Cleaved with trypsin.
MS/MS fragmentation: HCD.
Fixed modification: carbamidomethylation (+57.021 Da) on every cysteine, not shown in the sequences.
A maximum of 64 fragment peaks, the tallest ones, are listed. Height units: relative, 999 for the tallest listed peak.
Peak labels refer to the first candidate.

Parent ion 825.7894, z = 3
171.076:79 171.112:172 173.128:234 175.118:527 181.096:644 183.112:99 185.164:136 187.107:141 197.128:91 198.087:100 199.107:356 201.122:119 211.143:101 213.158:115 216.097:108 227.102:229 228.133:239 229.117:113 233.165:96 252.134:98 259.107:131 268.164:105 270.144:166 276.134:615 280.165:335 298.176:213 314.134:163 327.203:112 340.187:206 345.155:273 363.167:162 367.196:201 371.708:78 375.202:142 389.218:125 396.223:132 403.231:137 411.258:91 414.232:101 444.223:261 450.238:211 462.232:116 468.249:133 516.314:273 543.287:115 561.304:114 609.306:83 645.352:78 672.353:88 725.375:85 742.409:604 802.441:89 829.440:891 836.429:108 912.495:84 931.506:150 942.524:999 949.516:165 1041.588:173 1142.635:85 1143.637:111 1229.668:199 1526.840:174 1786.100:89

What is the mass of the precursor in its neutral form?
Using (m/z − 1.00728) × 3, the mass is 2474.346 Da.

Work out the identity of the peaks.
y1 175.118 | y3 403.231 | y4 516.314 | y5 645.352 | y6 742.409 | y6^2 371.708 | y7 829.440 | y8 942.524 | y9 1041.588 | y10 1142.635 | y11 1229.668 | y14 1526.840 | b2 276.134 | b3 363.167 | b4 462.232 | b5 561.304 | b7 836.429 | b8 949.516 | y6-NH3 725.375 | b2-NH3 259.107 | b3-H2O 345.155 | b4-H2O 444.223 | b5-H2O 543.287 | b8-H2O 931.506 | int. PT-CO 171.112 | int. TV-CO 173.128 | int. PT-H2O 181.096 | int. TV-H2O 183.112 | int. VL-CO 185.164 | int. SV 187.107 | int. QS-H2O 198.087 | int. PT 199.107 | int. TV 201.122 | int. IP 211.143 | int. VL 213.158 | int. QS 216.097 | int. PE 227.102 | int. VQ 228.133 | int. VE 229.117 | int. PTV-H2O 280.165 | int. PTV 298.176 | int. SPE 314.134 | int. VVQ 327.203 | int. PEI 340.187 | int. VQF 375.202 | int. QFI 389.218 | int. IPTV 411.258 | int. QSVV 414.232 | y10+i 1143.637

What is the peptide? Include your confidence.
1) FQSVVQFIPTVSTVLSPEIVER (0.99)

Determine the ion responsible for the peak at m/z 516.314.
That peak, m/z 516.314, is y4: the last 4 residues (IVER), charge 1+.